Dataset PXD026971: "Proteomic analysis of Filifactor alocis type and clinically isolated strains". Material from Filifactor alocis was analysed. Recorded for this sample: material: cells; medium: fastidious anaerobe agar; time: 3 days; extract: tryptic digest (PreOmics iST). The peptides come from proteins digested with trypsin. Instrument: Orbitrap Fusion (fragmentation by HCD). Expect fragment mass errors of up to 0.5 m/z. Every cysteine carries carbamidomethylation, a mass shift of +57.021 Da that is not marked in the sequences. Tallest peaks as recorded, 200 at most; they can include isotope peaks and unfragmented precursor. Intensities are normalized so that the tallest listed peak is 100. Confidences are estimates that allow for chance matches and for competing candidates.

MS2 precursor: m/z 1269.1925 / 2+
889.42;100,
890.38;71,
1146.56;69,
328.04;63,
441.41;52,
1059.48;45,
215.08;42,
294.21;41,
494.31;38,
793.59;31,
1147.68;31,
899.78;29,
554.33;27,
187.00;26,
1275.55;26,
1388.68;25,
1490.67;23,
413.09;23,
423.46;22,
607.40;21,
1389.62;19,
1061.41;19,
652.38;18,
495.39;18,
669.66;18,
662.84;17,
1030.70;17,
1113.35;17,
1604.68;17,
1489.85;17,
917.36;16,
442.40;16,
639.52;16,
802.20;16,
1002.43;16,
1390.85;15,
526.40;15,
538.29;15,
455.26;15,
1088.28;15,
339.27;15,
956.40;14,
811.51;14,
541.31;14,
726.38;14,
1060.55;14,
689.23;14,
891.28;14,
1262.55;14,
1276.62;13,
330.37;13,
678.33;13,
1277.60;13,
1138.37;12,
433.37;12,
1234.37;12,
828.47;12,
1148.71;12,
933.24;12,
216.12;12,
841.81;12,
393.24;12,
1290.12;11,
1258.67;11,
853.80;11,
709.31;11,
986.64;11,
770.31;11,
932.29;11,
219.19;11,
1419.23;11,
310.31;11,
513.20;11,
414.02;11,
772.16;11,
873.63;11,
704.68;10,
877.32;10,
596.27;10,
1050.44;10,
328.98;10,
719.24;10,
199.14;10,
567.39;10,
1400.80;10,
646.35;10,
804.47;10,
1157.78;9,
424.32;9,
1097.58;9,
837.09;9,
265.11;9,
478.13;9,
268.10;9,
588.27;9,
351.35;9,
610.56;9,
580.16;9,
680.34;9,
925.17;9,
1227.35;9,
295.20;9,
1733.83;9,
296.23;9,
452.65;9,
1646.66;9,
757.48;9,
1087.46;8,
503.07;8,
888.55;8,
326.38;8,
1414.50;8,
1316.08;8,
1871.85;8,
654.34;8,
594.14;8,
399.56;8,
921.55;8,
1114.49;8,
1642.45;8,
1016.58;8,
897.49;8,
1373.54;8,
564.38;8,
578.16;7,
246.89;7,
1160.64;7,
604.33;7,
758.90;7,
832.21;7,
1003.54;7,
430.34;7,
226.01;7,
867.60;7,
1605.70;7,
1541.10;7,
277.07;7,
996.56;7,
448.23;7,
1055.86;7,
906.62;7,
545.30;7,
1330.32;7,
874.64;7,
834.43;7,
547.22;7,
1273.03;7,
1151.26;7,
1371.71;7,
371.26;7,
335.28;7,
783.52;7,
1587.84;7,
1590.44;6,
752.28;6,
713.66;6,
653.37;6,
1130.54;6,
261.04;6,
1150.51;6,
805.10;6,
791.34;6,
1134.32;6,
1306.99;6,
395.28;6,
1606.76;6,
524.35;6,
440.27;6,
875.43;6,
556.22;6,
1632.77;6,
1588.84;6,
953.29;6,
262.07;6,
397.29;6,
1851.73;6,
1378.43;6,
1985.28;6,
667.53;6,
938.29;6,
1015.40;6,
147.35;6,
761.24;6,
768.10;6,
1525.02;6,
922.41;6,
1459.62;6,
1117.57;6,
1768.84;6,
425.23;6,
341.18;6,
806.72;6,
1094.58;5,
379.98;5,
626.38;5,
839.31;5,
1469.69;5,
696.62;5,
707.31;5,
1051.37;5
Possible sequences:
  TILLIDTYDTLESGLPNAITVFK	0.99
Mods: none; Formula: C117H189N25O37; Monoisotopic mass: 2536.3676 Da; Precursor mass error: +1.1 ppm; Matched intensity: 37%; Cleavages seen: 18 of 22; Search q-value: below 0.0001; From protein: Nicotinate phosphoribosyltransferase (pncB, D6GR96); Position in protein: 223-245
Matched peaks:
  889.42 y_8
  890.38 y_8 iso1
  1146.56 y_11
  328.04 b_3
  441.41 b_4
  1059.48 y_10
  215.08 b_2
  294.21 y_2
  494.31 y_4
  1147.68 y_11 iso1
  554.33 b_5
  187.00 a_2
  1275.55 y_12
  1388.68 y_13
  607.40 y_5
  1389.62 y_13 iso1
  1604.68 y_15
  1489.85 y_14
  442.40 b_4 iso1
  1002.43 y_9
  526.40 a_5
  1060.55 y_10 iso1
  1262.55 b_11
  1276.62 y_12 iso1
  678.33 y_6
  393.24 y_3
  770.31 b_7
  1373.54 b_12-H2O
  1003.54 y_9 iso1
  1605.70 y_15 iso1
  277.07 y_2-NH3
  1371.71 y_13-NH3
  1587.84 y_15-NH3
  752.28 b_7-H2O
  1588.84 y_15-NH3 iso1